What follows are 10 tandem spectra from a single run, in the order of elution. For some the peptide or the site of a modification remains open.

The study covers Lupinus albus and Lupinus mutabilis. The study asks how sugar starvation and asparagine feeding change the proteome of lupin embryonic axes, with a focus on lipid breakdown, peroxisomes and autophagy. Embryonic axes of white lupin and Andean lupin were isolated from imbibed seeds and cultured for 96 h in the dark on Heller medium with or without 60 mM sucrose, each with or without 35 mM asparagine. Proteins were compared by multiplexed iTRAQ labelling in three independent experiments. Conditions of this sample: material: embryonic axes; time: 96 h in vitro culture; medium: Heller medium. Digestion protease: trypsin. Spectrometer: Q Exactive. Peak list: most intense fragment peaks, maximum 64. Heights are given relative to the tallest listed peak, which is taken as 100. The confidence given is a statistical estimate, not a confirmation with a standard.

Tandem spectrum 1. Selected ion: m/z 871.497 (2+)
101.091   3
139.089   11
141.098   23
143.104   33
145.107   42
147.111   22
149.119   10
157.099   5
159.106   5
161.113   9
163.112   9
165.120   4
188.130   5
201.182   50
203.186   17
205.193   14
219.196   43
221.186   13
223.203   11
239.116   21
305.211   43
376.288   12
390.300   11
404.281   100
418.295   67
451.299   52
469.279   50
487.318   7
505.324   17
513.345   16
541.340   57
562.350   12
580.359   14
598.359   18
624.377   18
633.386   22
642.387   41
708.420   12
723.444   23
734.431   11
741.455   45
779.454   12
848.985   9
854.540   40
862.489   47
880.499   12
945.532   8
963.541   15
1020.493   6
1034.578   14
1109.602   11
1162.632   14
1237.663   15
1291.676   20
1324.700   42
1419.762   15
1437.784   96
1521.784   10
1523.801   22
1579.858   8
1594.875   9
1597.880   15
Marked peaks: 580.359 is y2, 708.420 is y3, 779.454 is y4, 880.499 is y5, 1109.602 is y7, 1237.663 is y9, 1324.700 is y10, 418.295 is b1, 505.324 is b2, 562.350 is b3, 633.386 is b4, 734.431 is b5, 862.489 is b6, 963.541 is b7, 1034.578 is b8, 1162.632 is b9, 1291.676 is b10, 487.318 is b2-H2O, 945.532 is b7-H2O, 390.300 is a1, 305.211 is tag ion
Proposed sequence: (itraq8)-LSGATQTAQEK(itraq8)
Chance of being right: 99%
Explained intensity: 30%

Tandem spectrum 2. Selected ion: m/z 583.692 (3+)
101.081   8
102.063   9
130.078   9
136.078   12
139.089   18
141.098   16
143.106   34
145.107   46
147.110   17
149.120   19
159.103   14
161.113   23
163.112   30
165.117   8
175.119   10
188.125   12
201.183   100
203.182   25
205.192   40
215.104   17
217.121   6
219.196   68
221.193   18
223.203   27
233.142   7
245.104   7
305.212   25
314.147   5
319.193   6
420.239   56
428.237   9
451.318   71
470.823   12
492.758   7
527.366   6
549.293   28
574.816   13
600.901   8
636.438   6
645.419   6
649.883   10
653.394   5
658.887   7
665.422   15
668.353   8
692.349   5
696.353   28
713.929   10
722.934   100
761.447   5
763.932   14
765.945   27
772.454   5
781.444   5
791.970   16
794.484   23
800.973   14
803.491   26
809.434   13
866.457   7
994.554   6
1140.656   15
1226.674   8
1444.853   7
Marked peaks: 451.318 is y1, 470.823 is y3^2, 527.366 is y4^2, 600.901 is y5^2, 665.422 is y6^2, 420.239 is b1, 696.353 is b3, 809.434 is b4, 866.457 is b5, 649.883 is b6^2, 668.353 is a3, 781.444 is a4, 305.212 is tag ion
Proposed sequence: (itraq8)-DEFIGK(itraq8)K(itraq8)
Chance of being right: 99%
Explained intensity: 21%

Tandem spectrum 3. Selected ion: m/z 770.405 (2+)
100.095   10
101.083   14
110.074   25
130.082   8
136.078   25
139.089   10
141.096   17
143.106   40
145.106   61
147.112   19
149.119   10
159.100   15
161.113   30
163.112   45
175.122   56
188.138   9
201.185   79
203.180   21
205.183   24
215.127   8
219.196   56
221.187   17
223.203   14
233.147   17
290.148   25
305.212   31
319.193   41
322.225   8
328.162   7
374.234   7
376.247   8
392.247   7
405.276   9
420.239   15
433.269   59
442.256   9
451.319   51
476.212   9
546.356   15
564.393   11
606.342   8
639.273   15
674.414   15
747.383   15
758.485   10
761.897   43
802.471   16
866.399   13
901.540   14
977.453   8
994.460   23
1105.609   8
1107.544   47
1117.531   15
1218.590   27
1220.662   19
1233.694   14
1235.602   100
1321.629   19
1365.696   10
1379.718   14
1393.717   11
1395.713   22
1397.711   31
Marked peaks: 175.122 is y1, 290.148 is y2, 476.212 is y4, 639.273 is y5, 866.399 is y7, 994.460 is y8, 1107.544 is y9, 433.269 is b1, 546.356 is b2, 674.414 is b3, 802.471 is b4, 901.540 is b5, 1365.696 is b9, 405.276 is a1, 761.897 is precursor-NH3^2, 136.078 is imm Y, 305.212 is tag ion
Proposed sequence: (itraq8)-QLQQVYGEDR
Chance of being right: 99%
Explained intensity: 29%

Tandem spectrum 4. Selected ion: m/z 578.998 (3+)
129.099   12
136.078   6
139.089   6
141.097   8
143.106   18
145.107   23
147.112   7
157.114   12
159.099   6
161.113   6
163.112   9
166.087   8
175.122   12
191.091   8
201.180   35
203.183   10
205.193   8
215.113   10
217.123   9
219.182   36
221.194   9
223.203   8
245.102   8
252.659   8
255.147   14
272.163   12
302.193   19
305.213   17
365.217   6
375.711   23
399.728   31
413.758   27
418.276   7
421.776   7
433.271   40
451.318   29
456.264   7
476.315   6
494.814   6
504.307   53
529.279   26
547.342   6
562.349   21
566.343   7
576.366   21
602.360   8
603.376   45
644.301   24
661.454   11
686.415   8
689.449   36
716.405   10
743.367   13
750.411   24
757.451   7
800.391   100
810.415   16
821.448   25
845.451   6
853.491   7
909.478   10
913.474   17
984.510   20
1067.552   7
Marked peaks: 451.318 is y1, 566.343 is y2, 810.415 is y4, 909.478 is y5, 576.366 is b3, 689.449 is b4, 413.758 is b5^2, 661.454 is a4, 305.213 is tag ion
Proposed sequence: (itraq8)-TLGLHVEDDK(itraq8)
Chance of being right: 90%
Explained intensity: 16%

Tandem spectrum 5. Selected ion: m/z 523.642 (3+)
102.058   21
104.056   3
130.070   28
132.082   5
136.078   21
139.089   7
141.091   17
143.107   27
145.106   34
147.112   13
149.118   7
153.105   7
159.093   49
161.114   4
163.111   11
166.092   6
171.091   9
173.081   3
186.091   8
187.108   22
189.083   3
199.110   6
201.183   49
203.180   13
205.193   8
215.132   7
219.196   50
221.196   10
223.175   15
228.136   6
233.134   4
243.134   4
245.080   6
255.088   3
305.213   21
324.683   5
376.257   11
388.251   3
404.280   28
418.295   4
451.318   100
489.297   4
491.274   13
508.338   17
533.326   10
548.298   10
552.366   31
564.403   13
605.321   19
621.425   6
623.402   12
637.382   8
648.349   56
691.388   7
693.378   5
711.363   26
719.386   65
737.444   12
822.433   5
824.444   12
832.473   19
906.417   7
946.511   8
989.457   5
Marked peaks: 451.318 is y1, 552.366 is y2, 623.402 is y3, 737.444 is y4, 404.280 is b1, 533.326 is b2, 648.349 is b3, 719.386 is b4, 832.473 is b5, 946.511 is b6, 691.388 is a4, 305.213 is tag ion
Proposed sequence: (itraq8)-VEDALNATK(itraq8)
Chance of being right: 99%
Explained intensity: 36%

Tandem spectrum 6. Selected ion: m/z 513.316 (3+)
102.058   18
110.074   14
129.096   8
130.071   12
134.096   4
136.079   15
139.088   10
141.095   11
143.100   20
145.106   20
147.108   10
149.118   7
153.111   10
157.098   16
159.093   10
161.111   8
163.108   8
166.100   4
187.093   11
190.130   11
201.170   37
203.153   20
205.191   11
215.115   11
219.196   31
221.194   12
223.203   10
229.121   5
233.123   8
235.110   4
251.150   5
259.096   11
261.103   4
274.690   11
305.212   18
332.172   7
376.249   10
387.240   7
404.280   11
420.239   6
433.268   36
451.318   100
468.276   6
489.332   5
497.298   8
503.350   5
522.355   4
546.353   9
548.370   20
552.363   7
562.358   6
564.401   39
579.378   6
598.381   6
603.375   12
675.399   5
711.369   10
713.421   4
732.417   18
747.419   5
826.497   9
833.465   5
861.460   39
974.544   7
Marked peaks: 451.318 is y1, 564.401 is y2, 433.268 is b1, 546.353 is b2, 603.375 is b3, 732.417 is b4, 861.460 is b5, 974.544 is b6, 833.465 is a5, 305.212 is tag ion
Proposed sequence: (itraq8)-QLGEEILK(itraq8)
Chance of being right: 99%
Explained intensity: 34%

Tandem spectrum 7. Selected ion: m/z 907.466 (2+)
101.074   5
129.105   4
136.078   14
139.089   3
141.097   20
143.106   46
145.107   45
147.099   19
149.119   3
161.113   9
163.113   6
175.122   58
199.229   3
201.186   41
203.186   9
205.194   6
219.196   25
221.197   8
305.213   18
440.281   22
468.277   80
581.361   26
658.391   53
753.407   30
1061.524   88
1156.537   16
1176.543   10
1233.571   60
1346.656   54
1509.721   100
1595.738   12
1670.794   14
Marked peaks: 175.122 is y1, 658.391 is y5, 1061.524 is y10, 1176.543 is y11, 1233.571 is y12, 1346.656 is y13, 468.277 is b1, 581.361 is b2, 753.407 is b4, 1156.537 is b9, 440.281 is a1, 136.078 is imm Y, 305.213 is tag ion
Proposed sequence: (itraq8)-YIGDGSGSDLQLER
Chance of being right: 90%
Explained intensity: 58%

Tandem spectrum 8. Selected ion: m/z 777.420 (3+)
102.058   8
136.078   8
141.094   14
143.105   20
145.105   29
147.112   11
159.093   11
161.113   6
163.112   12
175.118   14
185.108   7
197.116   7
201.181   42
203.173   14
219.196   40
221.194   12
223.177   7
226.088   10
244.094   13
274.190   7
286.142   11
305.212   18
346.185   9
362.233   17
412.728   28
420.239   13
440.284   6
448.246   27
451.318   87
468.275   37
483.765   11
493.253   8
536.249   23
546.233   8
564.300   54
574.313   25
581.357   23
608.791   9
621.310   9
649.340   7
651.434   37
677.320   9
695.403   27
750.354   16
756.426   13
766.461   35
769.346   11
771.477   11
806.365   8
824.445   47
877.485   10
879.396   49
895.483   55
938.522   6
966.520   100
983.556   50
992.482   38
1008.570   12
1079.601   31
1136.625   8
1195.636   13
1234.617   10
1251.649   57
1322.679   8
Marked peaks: 451.318 is y1, 651.434 is y3, 766.461 is y4, 1008.570 is y6, 468.275 is b1, 581.357 is b2, 695.403 is b3, 824.445 is b4, 895.483 is b5, 966.520 is b6, 1079.601 is b7, 1136.625 is b8, 1251.649 is b9, 1322.679 is b10, 274.190 is y2-NH3^2, 1234.617 is b9-NH3, 440.284 is a1, 938.522 is a6, 244.094 is int(NE), 286.142 is int(LGD), 136.078 is imm Y, 305.212 is tag ion
Proposed sequence: (itraq8)-YLNEAALGDANQDSIK(itraq8)
Chance of being right: 95%
Close rivals: (itraq8)-YLNEAALGNANEDSIK(itraq8) [5%]
Explained intensity: 46%

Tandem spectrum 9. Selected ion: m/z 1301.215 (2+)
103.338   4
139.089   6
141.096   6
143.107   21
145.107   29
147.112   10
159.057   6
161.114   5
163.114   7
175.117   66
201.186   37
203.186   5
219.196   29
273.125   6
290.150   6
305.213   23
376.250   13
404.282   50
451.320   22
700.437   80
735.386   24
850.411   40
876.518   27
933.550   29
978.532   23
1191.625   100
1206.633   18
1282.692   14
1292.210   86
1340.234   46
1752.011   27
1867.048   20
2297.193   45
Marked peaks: 175.117 is y1, 290.150 is y2, 700.437 is y6, 978.532 is y8, 1206.633 is y10, 1752.011 is y12, 876.518 is y12^2, 1867.048 is y13, 404.282 is b1, 735.386 is b4, 850.411 is b5, 1282.692 is b6, 1292.210 is precursor-H2O^2, 305.213 is tag ion
Proposed sequence: (itraq8)-VSEDDK(itraq8)LVEYDALLLDR
Chance of being right: 99%
Explained intensity: 54%

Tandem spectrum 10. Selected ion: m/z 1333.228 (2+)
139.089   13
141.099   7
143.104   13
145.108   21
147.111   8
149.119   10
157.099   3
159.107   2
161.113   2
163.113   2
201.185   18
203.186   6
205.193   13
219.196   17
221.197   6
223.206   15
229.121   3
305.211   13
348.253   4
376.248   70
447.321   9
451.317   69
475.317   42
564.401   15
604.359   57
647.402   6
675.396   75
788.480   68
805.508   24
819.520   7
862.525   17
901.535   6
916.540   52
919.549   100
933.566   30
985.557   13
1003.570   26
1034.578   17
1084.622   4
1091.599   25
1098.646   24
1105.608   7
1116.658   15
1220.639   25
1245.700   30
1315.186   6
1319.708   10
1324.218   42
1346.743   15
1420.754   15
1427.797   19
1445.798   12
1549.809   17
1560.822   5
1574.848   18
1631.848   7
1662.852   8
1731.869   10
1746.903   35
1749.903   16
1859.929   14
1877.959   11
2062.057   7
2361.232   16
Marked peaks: 451.317 is y1, 1116.658 is y6, 1245.700 is y7, 1749.903 is y11, 1877.959 is y12, 675.396 is b3, 788.480 is b4, 916.540 is b5, 1420.754 is b9, 1549.809 is b10, 1731.869 is y11-H2O, 1859.929 is y12-H2O, 647.402 is a3, 1324.218 is precursor-H2O^2, 305.211 is tag ion
Proposed sequence: (itraq8)-DRVLQDFIEEQRAYFK(itraq8)
Chance of being right: 50%